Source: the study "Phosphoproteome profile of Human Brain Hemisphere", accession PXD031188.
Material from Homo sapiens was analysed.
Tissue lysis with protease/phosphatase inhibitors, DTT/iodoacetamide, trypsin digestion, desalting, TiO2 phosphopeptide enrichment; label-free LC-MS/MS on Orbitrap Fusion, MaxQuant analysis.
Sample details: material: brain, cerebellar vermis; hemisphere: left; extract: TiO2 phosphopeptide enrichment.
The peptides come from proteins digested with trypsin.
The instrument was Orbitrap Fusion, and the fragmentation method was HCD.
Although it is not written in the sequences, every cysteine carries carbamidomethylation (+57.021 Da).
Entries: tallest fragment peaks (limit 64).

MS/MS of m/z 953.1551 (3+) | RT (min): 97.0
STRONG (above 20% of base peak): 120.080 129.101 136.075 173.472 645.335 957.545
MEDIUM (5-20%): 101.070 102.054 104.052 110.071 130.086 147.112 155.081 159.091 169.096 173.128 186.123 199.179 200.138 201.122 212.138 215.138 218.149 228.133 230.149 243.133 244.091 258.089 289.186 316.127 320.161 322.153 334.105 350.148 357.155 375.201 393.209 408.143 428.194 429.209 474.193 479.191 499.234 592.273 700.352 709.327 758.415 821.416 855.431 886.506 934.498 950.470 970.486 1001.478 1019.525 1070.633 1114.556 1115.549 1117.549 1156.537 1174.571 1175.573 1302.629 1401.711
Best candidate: TKYWELIYEDSMDLIAKLPCVAAK (0.99)
Formula: C131H205N29O38S2
Cleavages seen: 12 of 23
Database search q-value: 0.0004
Protein's organism: Homo sapiens
Observed mass: 2856.443 Da
Residues whose order the peaks leave open: T1-K2, W4-L6, Y8-L14, P19-V21
Peak assignments: imm E at 102.054; imm M at 104.052; y1-H2O at 129.101; y1-NH3 at 130.086; imm Y at 136.075; y1 at 147.112; imm W at 159.091; y2-H2O at 200.138; y2-NH3 at 201.122; b2-H2O at 212.138; y2 at 218.149; b2 at 230.149; y3 at 289.186; internal DSM at 334.105; internal PCV at 357.155; b3-H2O at 375.201; b3 at 393.209; internal PCVA at 428.194; internal WEL at 429.209; internal YWE at 479.191; internal PCVAA at 499.234; internal YWEL at 592.273; y6 at 645.335; y7 at 758.415; b6 at 821.416; y8 at 886.506; b7 at 934.498; y9 at 957.545; y10 at 1070.633